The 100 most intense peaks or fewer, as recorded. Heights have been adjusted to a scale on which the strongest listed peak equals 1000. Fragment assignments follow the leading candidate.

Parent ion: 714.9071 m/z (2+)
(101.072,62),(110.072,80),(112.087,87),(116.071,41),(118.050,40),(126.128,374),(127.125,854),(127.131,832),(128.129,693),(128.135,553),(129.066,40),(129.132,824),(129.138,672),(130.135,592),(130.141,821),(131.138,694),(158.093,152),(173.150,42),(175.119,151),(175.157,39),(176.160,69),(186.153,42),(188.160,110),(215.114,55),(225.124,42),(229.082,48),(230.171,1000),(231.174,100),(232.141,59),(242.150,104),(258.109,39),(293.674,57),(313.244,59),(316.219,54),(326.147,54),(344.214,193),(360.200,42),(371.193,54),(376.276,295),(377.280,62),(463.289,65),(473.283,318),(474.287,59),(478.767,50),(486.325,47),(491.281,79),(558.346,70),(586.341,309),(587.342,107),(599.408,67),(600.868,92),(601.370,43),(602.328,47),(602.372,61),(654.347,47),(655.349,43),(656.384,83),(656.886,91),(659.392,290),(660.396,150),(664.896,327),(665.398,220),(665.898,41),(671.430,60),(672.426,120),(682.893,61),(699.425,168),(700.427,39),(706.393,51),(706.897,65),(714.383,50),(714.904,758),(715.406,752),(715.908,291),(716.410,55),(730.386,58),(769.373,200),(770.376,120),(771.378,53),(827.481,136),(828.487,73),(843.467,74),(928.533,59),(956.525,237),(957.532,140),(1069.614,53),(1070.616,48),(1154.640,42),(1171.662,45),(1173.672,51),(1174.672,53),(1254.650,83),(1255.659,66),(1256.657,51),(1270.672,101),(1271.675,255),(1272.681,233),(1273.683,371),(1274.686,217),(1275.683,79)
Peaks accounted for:
- y1, 175.119
- y2, 232.141
- y3, 360.200
- y4, 473.283
- y5, 602.328
- y6, 730.386
- y7, 843.467
- b2, 586.341
- b3, 699.425
- b4, 827.481
- b5, 956.525
- b5++, 478.767
- b6, 1069.614
- y1-NH3, 158.093
- y2-NH3, 215.114
- a2, 558.346
- a3, 671.430
- a5, 928.533
- precursor-NH3++, 706.393
- precursor++, 714.904
- int(LQE), 371.193
- immonium Q, 101.072
- immonium R-NH3, 112.087
- whole tag, 230.171
- reporter ion, 126.128
- reporter ion, 127.125
- reporter ion, 127.131
- reporter ion, 128.129
- reporter ion, 128.135
- reporter ion, 129.132
- reporter ion, 129.138
- reporter ion, 130.135
- reporter ion, 130.141
- reporter ion, 131.138
- whole tag isotope, 231.174
- y4 isotope, 474.287
- b2 isotope, 587.342
- b3 isotope, 700.427
- precursor-NH3++ isotope, 706.897
- precursor++ isotope, 715.406
- precursor++ 2nd isotope, 715.908
- precursor++ 3rd isotope, 716.410
- b4 isotope, 828.487
- b5 isotope, 957.532
- b6 isotope, 1070.616
Possible peptides:
1) [+229.1629]-QK[+100.0160]LQELQGR: very likely, 90%
Mods: a TMT 6/10/11-plex tag on the N-terminus and succinylation on K2
Molecular formula: C58[13C]4H106N17[15N]O20
Calculated monoisotopic mass: 1427.7935 Da
Precursor mass error: +4.3 ppm
Share of listed intensity explained: 70%
Bond coverage: 7 of 8
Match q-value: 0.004
Protein's organism: Mus musculus

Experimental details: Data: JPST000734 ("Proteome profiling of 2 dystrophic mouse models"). Source species: Mus musculus. Conditions of this sample: strain: C57BL/6 background; material: tibialis anterior muscle; health: mixed: healthy and Duchenne muscular dystrophy models; multiplexed genotypes: wild type, mdx, mdx52 (3 mice each); fraction: IEF fraction 47. The digestion used trypsin. Fragmentation was carried out by HCD, with Q Exactive as the instrument.